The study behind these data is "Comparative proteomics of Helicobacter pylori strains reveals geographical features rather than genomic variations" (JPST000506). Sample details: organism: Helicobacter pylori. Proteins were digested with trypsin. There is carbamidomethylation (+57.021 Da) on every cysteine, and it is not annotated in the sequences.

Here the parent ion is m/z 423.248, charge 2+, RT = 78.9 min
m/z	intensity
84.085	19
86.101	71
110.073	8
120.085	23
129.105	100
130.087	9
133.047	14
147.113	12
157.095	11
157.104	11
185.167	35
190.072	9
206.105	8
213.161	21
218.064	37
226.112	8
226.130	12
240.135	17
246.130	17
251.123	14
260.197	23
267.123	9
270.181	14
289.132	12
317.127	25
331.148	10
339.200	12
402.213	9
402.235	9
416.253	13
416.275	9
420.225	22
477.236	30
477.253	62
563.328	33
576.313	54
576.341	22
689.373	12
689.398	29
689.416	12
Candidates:
#1 GVLVGCLK	99%
Modifications: only the fixed ones | Elemental formula: C37H68N10O10S | Backbone bonds with an ion: 6 of 7 | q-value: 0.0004 | Protein's organism: Helicobacter pylori | Order not shown by the fragments: G1-V2
Assigned peaks: {"y1-NH3+": 130.087, "y1+": 147.113, "b2+": 157.095, "y2+": 260.197, "b3+": 270.181, "int(VGC)": 317.127, "y3-H2O+": 402.213, "y3+": 420.225, "y4+": 477.253, "y5+": 576.313, "y6+": 689.398}